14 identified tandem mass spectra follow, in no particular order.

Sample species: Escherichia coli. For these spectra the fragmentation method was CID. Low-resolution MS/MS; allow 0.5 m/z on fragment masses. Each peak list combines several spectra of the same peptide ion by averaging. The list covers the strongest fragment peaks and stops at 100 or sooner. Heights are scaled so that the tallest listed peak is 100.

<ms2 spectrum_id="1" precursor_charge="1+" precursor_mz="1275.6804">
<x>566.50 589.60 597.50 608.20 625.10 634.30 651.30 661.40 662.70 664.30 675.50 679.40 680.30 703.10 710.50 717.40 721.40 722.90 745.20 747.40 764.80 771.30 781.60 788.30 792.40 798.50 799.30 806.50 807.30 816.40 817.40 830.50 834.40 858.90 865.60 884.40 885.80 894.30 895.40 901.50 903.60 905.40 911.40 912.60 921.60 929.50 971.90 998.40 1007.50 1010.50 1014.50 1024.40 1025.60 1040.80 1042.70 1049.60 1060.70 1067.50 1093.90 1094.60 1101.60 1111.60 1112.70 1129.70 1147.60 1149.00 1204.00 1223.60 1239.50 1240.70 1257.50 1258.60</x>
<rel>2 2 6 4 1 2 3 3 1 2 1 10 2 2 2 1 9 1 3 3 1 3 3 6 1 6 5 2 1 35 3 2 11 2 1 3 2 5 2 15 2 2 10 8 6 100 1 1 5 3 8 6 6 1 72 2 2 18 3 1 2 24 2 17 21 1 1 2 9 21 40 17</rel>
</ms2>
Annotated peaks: 1067.50 is y10 | 679.40 is b7 | 816.40 is b8 | 929.50 is b9 | 1042.70 is b10 | 1129.70 is b11 | 911.40 is b9-H2O | 1111.60 is b11-H2O | 901.50 is a9 | 1257.50 is prec-H2O | 680.30 is b7 13C | 817.40 is b8 13C | 1112.70 is b11-H2O 13C
Possible sequences: {"AHGGENIHIISK": "99%"}
Elemental formula: C55H90N18O17; Share of listed intensity explained: 60%; Backbone bonds with an ion: 6 of 11; Taxon: Escherichia coli; Residues whose order the peaks leave open: A1-H2, G3-I7

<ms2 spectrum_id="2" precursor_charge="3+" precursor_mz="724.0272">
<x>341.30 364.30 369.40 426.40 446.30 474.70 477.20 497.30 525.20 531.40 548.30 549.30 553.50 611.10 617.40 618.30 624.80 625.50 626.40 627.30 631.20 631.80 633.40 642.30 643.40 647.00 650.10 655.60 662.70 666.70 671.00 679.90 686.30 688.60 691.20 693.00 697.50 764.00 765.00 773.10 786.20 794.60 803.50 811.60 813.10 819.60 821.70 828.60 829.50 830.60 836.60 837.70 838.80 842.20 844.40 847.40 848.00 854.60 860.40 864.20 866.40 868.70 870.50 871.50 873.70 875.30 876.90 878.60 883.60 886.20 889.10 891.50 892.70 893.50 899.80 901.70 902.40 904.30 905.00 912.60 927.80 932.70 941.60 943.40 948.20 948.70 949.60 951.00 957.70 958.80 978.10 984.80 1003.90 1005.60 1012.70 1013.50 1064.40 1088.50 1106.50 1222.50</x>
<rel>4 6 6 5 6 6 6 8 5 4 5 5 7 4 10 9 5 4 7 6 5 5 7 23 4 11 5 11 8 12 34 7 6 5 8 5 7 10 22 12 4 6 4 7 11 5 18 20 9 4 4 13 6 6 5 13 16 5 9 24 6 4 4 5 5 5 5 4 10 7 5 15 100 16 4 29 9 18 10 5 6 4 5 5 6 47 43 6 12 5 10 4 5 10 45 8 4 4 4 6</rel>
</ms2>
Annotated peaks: 364.30 is y3 | 477.20 is y4 | 548.30 is y5 | 891.50 is y8 | 948.70 is y9 | 1106.50 is y11 | 773.10 is y15^2 | 837.70 is y16^2 | 901.70 is y18^2 | 369.40 is b4 | 426.40 is b5 | 497.30 is b6 | 626.40 is b7 | 860.40 is b9 | 847.40 is b18^2 | 904.30 is b19^2 | 1012.70 is b21^2 | 764.00 is y15-H2O^2 | 828.60 is y16-H2O^2 | 892.70 is y18-H2O^2 | 1005.60 is y20-H2O^2
Possible sequences: {"AAILGAESFGFGTGPM(ox)VALGC(cam)K": "99%"}
Elemental formula: C96H152N24O29S2; Share of listed intensity explained: 38%; Backbone bonds with an ion: 12 of 21; Taxon: Escherichia coli; Residues whose order the peaks leave open: A1-L4, S8-F9, G10-F11, G12-T13, P15-V17, G20-C21

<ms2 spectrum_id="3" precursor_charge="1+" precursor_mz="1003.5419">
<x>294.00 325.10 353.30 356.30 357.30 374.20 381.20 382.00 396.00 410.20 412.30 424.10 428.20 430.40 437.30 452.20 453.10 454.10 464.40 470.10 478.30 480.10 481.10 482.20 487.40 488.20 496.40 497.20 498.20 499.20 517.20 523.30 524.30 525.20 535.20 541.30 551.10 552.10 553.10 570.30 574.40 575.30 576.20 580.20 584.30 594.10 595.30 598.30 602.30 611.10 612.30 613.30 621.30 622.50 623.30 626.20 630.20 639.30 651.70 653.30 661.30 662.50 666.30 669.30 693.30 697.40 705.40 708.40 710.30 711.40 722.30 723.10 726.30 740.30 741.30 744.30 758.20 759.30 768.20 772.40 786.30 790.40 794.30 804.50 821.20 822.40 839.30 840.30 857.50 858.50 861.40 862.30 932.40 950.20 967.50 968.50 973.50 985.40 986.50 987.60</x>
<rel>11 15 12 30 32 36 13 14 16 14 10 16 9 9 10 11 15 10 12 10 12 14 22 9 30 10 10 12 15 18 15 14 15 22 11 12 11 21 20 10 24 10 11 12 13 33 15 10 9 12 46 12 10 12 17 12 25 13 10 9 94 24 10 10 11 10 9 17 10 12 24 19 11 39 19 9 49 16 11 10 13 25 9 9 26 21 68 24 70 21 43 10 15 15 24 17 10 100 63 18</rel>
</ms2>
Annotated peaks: 374.20 is y3 | 574.40 is y5 | 661.30 is y6 | 790.40 is y7 | 861.40 is y8 | 932.40 is y9 | 517.20 is b6 | 630.20 is b7 | 758.20 is b8 | 857.50 is b9 | 356.30 is y3-H2O | 357.30 is y3-NH3 | 499.20 is b6-H2O | 612.30 is b7-H2O | 740.30 is b8-H2O | 839.30 is b9-H2O | 985.40 is prec-H2O | 575.30 is y5 13C | 613.30 is b7-H2O 13C | 741.30 is b8-H2O 13C | 759.30 is b8 13C | 840.30 is b9-H2O 13C | 858.50 is b9 13C | 862.30 is y8 13C
Possible sequences: {"AAAESSIQVK": "99%"}
Elemental formula: C42H74N12O16; Share of listed intensity explained: 43%; Backbone bonds with an ion: 9 of 9; Taxon: Escherichia coli; Residues whose order the peaks leave open: none

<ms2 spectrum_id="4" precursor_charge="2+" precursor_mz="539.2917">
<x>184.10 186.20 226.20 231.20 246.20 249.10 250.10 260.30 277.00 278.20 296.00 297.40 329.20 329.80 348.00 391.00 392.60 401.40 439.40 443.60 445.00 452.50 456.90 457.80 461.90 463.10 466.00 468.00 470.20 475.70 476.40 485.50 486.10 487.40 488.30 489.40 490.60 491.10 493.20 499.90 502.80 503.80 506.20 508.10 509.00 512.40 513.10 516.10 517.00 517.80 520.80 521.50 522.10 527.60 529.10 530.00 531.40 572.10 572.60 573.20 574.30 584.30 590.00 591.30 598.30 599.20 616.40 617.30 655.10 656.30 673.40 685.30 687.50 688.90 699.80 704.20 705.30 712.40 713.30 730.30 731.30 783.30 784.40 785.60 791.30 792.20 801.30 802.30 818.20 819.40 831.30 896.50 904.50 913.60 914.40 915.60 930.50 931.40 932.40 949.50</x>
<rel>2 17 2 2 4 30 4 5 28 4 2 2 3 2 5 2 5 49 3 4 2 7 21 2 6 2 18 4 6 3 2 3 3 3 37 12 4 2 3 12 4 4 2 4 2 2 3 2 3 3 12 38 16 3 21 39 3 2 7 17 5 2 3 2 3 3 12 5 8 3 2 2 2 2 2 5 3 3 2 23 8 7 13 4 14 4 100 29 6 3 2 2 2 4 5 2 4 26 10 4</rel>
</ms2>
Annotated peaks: 488.30 is y4 | 616.40 is y5 | 730.30 is y6 | 801.30 is y7 | 401.40 is y7^2 | 930.50 is y8 | 277.00 is b2 | 348.00 is b3 | 818.20 is b7 | 931.40 is b8 | 784.40 is y7-NH3 | 456.90 is y8-H2O^2 | 573.20 is b5-NH3 | 914.40 is b8-NH3 | 249.10 is a2 | 466.00 is y8^2 or b8^2 | 530.00 is prec-H2O^2 | 489.40 is y4 13C | 574.30 is b5-NH3 13C | 617.30 is y5 13C | 731.30 is y6 13C | 785.60 is y7-NH3 13C | 802.30 is y7 13C | 915.60 is b8-NH3 13C | 932.40 is b8 13C
Possible sequences: {"FEANKPMLK": "99%"}
Elemental formula: C49H80N12O13S; Share of listed intensity explained: 59%; Backbone bonds with an ion: 7 of 8; Taxon: Escherichia coli; Residues whose order the peaks leave open: P6-M7

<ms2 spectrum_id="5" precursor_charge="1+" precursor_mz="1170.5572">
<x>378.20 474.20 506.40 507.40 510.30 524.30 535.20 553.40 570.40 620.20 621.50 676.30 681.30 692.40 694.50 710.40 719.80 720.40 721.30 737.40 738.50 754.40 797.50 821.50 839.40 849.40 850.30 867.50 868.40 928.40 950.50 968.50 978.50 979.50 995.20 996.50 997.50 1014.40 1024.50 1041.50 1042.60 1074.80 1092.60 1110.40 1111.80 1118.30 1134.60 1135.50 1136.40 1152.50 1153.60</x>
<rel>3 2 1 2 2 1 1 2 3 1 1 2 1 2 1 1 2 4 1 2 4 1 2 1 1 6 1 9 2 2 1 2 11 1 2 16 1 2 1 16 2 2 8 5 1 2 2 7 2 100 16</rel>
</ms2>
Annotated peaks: 570.40 is y4 | 1041.50 is y8 | 867.50 is b7 | 996.50 is b8 | 720.40 is b6-H2O | 849.40 is b7-H2O | 978.50 is b8-H2O | 1152.50 is prec-H2O | 721.30 is b6-H2O 13C | 850.30 is b7-H2O 13C | 868.40 is b7 13C | 979.50 is b8-H2O 13C | 997.50 is b8 13C | 1042.60 is y8 13C
Possible sequences: {"ELMVQHEER": "99%"}
Elemental formula: C48H79N15O17S; Share of listed intensity explained: 66%; Backbone bonds with an ion: 4 of 8; Taxon: Escherichia coli; Residues whose order the peaks leave open: L2-Q5, H6-E7

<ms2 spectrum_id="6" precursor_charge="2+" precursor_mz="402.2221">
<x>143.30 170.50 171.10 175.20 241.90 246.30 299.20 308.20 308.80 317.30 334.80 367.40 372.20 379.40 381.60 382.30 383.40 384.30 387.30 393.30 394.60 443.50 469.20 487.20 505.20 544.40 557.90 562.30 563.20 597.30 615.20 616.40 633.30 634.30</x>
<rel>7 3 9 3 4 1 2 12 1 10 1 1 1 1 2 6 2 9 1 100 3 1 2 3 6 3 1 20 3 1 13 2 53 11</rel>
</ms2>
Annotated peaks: 175.20 is y1 | 505.20 is y5 | 562.30 is y6 | 633.30 is y7 | 171.10 is b2 | 487.20 is b6 | 544.40 is y6-H2O | 308.20 is y7-H2O^2 | 382.30 is b5-H2O | 317.30 is y3 or y7^2 | 393.30 is prec-H2O^2 | 383.40 is b5-H2O 13C | 563.20 is y6 13C | 634.30 is y7 13C
Possible sequences: {"GIAGTSAAR": "99%"}
Elemental formula: C32H58N12O12; Share of listed intensity explained: 81%; Backbone bonds with an ion: 5 of 8; Taxon: Escherichia coli; Residues whose order the peaks leave open: G1-I2, T5-S6

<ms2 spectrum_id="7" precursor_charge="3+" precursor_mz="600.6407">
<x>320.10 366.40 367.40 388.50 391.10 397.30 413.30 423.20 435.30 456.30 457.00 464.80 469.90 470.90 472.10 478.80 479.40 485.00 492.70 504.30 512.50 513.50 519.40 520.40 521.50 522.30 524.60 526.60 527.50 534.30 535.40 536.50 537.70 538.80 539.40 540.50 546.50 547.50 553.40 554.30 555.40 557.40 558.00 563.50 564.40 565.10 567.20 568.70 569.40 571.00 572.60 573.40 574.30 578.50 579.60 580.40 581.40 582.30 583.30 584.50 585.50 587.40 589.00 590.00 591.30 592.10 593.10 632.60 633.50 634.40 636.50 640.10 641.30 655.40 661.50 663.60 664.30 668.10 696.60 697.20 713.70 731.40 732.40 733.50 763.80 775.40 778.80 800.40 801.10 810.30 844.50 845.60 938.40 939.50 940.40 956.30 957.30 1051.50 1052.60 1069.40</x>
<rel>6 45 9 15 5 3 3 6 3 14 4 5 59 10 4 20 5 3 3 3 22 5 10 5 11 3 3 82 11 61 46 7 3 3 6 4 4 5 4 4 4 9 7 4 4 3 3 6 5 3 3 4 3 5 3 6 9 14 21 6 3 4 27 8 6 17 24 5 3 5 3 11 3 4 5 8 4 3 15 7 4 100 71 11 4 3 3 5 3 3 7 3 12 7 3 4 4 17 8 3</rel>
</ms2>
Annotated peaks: 519.40 is y5 | 634.40 is y6 | 731.40 is y7 | 366.40 is y7^2 | 844.50 is y8 | 640.10 is y11^2 | 696.60 is y12^2 | 534.30 is y14^3 | 478.80 is b8^2 | 938.40 is b8-H2O | 469.90 is b8-H2O^2 | 1051.50 is b9-H2O | 845.60 is y8 13C | 939.50 is b8-H2O 13C | 1052.60 is b9-H2O 13C
Possible sequences: {"EAHALRDYLPDAFGPK": "99%"}
Elemental formula: C82H122N22O24; Share of listed intensity explained: 35%; Backbone bonds with an ion: 7 of 15; Taxon: Escherichia coli; Residues whose order the peaks leave open: E1-A2, H3-A4, R6-Y8, A12-K16

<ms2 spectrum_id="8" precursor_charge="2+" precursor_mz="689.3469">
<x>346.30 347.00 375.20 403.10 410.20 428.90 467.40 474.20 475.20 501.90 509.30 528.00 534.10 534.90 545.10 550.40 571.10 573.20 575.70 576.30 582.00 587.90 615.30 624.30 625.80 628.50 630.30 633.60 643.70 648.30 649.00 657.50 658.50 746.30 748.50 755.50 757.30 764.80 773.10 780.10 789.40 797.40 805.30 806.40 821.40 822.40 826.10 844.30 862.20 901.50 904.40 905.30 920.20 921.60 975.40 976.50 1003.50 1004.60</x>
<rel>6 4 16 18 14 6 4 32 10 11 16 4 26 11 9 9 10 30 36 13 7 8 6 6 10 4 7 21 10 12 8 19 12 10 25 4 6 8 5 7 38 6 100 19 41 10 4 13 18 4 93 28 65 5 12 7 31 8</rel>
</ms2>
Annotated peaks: 403.10 is y3 | 534.10 is y4 | 748.50 is y6 | 805.30 is y7 | 904.40 is y8 | 1003.50 is y9 | 575.70 is y10^2 | 375.20 is b4 | 474.20 is b5 | 573.20 is b6 | 630.30 is b7 | 844.30 is b9 | 975.40 is b10 | 615.30 is y5-H2O | 347.00 is a4 | 475.20 is b5 13C | 534.90 is y4 13C | 806.40 is y7 13C | 905.30 is y8 13C | 976.50 is b10 13C | 1004.60 is y9 13C
Possible sequences: {"AGVM(ox)VVGDVMLDR": "99%"}
Elemental formula: C57H100N16O19S2; Share of listed intensity explained: 54%; Backbone bonds with an ion: 7 of 12; Taxon: Escherichia coli; Residues whose order the peaks leave open: A1-V3, D8-V9, L11-R13

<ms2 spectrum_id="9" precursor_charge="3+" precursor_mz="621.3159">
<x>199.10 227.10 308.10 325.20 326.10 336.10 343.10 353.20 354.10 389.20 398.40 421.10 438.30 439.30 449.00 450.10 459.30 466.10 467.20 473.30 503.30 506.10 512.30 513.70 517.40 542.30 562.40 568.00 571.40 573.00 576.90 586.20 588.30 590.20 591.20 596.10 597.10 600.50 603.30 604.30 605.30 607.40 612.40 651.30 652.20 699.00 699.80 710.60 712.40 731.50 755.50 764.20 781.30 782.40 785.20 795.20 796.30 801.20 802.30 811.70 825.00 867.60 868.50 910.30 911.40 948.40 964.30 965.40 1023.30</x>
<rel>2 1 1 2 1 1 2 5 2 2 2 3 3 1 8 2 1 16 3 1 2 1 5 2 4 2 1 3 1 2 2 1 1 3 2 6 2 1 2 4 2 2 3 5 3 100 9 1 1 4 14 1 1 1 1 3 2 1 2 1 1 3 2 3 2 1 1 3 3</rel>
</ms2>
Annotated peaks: 795.20 is y6 | 910.30 is y7 | 1023.30 is y8 | 512.30 is y8^2 | 576.90 is y9^2 | 699.00 is y11^2 | 755.50 is y12^2 | 353.20 is b3 | 466.10 is b4 | 449.00 is b4-NH3 | 596.10 is b5-NH3 | 354.10 is b3 13C | 450.10 is b4-NH3 13C | 467.20 is b4 13C | 597.10 is b5-NH3 13C | 796.30 is y6 13C | 911.40 is y7 13C
Possible sequences: {"E(pyro)QIIFPEIDYDKVDR": "99%"}
Elemental formula: C85H128N20O27; Share of listed intensity explained: 63%; Backbone bonds with an ion: 6 of 14; Taxon: Escherichia coli; Residues whose order the peaks leave open: E1-I3, F5-P6, Y10-R15

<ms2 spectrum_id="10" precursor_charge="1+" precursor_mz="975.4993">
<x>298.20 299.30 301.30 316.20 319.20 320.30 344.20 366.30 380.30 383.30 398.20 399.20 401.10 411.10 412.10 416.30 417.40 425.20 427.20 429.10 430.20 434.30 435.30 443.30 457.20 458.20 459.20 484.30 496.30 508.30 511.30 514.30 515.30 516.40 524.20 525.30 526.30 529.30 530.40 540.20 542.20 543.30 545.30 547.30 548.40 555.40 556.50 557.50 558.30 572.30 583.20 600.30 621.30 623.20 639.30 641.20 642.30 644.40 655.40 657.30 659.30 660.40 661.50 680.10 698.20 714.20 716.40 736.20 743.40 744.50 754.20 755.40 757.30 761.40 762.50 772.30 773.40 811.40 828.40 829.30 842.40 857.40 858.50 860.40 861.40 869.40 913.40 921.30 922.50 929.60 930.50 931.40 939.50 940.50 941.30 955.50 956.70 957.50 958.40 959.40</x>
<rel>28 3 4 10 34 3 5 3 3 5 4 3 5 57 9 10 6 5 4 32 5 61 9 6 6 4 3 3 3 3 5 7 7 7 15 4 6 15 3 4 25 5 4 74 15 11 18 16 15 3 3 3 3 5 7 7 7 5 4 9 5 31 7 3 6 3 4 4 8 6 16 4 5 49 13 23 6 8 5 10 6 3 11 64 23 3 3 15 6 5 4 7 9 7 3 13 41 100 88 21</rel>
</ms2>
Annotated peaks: 319.20 is y3 | 434.30 is y4 | 547.30 is y5 | 660.40 is y6 | 761.40 is y7 | 860.40 is y8 | 316.20 is b3 | 429.10 is b4 | 542.20 is b5 | 657.30 is b6 | 772.30 is b7 | 829.30 is b8 | 416.30 is y4-H2O | 529.30 is y5-H2O | 743.40 is y7-H2O | 411.10 is b4-H2O | 524.20 is b5-H2O | 957.50 is prec-H2O | 412.10 is b4-H2O 13C | 430.20 is b4 13C | 435.30 is y4 13C | 525.30 is b5-H2O 13C | 530.40 is y5-H2O 13C | 543.30 is b5 13C | 548.40 is y5 13C | 661.50 is y6 13C | 762.50 is y7 13C | 773.40 is b7 13C | 861.40 is y8 13C
Possible sequences: {"DVTIIDDGK": "99%"}
Elemental formula: C41H70N10O17; Share of listed intensity explained: 56%; Backbone bonds with an ion: 8 of 8; Taxon: Escherichia coli; Residues whose order the peaks leave open: none

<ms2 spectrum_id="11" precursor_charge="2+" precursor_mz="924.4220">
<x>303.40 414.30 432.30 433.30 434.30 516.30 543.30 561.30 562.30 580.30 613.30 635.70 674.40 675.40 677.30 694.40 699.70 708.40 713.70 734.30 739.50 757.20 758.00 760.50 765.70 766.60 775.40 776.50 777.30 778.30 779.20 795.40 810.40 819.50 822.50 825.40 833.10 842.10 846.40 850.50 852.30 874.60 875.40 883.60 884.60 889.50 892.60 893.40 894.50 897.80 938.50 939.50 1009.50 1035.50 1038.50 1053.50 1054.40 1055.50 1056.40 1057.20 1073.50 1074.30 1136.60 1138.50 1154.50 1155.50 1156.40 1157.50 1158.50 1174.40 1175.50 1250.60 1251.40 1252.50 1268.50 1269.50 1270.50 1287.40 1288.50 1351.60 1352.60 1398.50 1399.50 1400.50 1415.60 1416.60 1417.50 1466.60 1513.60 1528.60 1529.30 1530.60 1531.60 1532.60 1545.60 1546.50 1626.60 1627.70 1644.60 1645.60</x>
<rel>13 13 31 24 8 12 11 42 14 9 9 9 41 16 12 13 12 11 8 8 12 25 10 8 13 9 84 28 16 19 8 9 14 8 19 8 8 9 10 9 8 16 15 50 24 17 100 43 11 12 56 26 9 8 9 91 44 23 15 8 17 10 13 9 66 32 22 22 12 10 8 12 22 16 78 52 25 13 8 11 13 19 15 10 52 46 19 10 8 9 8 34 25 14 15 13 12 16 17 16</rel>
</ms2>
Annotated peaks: 432.30 is y4 | 561.30 is y5 | 674.40 is y6 | 775.40 is y7 | 938.50 is y8 | 1053.50 is y9 | 1154.50 is y10 | 1268.50 is y11 | 1415.60 is y12 | 708.40 is y12^2 | 1530.60 is y13 | 822.50 is y14^2 | 580.30 is b5 | 694.40 is b6 | 795.40 is b7 | 1073.50 is b9 | 1174.40 is b10 | 1545.60 is b13 | 1644.60 is b14 | 543.30 is y5-H2O | 1035.50 is y9-H2O | 1250.60 is y11-H2O | 1513.60 is y13-NH3 | 677.30 is b6-NH3 | 778.30 is b7-NH3 | 1157.50 is b10-NH3 | 1528.60 is b13-NH3 | 1627.70 is b14-NH3 | 675.40 is y6 13C | 776.50 is y7 13C | 779.20 is b7-NH3 13C | 939.50 is y8 13C | 1054.40 is y9 13C | 1074.30 is b9 13C | 1155.50 is y10 13C | 1158.50 is b10-NH3 13C | 1175.50 is b10 13C | 1269.50 is y11 13C | 1531.60 is y13 13C | 1546.50 is b13 13C | 1645.60 is b14 13C
Possible sequences: {"FGIDM(ox)NTDYTLEEVGK": "99%"}
Elemental formula: C80H122N18O30S; Share of listed intensity explained: 54%; Backbone bonds with an ion: 13 of 15; Taxon: Escherichia coli; Residues whose order the peaks leave open: F1-G2, G15-K16

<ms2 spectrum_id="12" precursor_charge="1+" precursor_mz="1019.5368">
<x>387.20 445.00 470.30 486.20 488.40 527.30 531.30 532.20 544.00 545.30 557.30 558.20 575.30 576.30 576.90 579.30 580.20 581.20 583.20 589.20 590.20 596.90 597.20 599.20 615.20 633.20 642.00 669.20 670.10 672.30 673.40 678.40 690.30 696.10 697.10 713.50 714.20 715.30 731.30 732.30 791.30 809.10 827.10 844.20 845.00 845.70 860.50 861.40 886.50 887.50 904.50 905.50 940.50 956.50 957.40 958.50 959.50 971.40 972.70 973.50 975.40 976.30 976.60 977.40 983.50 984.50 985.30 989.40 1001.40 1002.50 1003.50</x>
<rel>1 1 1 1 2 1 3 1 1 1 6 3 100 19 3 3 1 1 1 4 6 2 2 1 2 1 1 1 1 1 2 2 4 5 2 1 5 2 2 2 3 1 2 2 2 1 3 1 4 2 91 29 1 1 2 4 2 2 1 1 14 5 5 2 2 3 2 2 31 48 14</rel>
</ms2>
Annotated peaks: 575.30 is y5 | 904.50 is y8 | 1001.40 is prec-H2O | 1002.50 is prec-NH3 | 576.30 is y5 13C | 905.50 is y8 13C
Possible sequences: {"DLTDSTVLR": "99%"}
Elemental formula: C42H74N12O17; Share of listed intensity explained: 65%; Backbone bonds with an ion: 2 of 8; Taxon: Escherichia coli; Residues whose order the peaks leave open: L2-D4, S5-R9

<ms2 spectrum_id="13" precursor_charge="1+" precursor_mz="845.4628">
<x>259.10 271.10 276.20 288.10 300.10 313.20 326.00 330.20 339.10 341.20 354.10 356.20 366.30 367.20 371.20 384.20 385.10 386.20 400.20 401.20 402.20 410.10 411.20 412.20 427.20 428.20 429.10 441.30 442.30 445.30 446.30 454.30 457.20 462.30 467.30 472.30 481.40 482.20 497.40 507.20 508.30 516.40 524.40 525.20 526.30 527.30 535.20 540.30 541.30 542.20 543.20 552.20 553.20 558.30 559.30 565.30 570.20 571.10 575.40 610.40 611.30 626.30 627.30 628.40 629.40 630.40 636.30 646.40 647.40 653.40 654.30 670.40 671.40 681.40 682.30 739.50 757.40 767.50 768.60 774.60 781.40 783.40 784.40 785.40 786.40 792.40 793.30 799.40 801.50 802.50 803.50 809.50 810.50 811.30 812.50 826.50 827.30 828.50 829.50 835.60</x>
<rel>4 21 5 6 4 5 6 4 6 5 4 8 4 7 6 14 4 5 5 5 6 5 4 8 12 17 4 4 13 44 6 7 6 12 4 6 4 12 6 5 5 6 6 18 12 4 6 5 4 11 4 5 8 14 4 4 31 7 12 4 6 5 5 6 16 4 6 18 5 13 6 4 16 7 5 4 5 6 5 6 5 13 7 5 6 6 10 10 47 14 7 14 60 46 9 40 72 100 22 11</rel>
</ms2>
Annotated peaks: 462.30 is y3 | 575.40 is y4 | 646.40 is y5 | 271.10 is b3 | 384.20 is b4 | 570.20 is b5 | 671.40 is b6 | 445.30 is y3-NH3 | 558.30 is y4-NH3 | 653.40 is b6-H2O | 385.10 is b4 13C | 446.30 is y3-NH3 13C | 559.30 is y4-NH3 13C | 571.10 is b5 13C | 647.40 is y5 13C | 654.30 is b6-H2O 13C
Possible sequences: {"AQALWTR": "99%"}
Elemental formula: C38H60N12O10; Share of listed intensity explained: 20%; Backbone bonds with an ion: 5 of 6; Taxon: Escherichia coli; Residues whose order the peaks leave open: A1-Q2

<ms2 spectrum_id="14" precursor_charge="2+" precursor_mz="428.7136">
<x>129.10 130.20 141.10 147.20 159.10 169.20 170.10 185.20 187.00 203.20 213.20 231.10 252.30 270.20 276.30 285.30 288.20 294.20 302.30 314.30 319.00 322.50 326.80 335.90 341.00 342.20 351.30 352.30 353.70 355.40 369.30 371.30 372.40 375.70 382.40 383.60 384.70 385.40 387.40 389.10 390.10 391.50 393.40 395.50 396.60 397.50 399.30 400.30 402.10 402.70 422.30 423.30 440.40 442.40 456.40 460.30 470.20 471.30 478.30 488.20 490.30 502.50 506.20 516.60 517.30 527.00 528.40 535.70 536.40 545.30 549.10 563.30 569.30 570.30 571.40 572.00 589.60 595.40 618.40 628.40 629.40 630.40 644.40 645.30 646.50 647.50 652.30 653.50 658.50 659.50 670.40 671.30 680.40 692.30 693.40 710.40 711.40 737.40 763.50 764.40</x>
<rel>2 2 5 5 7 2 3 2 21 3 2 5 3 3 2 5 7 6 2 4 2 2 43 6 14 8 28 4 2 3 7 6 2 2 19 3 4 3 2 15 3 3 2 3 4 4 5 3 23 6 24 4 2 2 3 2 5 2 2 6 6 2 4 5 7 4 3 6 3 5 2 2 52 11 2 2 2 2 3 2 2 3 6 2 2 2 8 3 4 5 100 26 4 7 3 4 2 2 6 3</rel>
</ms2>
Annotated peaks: 147.20 is y1 | 294.20 is y2 | 351.30 is y3 | 422.30 is y4 | 569.30 is y5 | 670.40 is y6 | 187.00 is b2 | 288.20 is b3 | 506.20 is b5 | 563.30 is b6 | 710.40 is b7 | 129.10 is y1-H2O | 326.80 is y6-H2O^2 | 270.20 is b3-H2O | 545.30 is b6-H2O | 692.30 is b7-H2O | 159.10 is a2 | 352.30 is y3 13C | 423.30 is y4 13C | 570.30 is y5 13C | 671.30 is y6 13C | 693.40 is b7-H2O 13C | 711.40 is b7 13C
Possible sequences: {"GETFAGFK": "99%"}
Elemental formula: C40H57N9O12; Share of listed intensity explained: 53%; Backbone bonds with an ion: 6 of 7; Taxon: Escherichia coli; Residues whose order the peaks leave open: G1-E2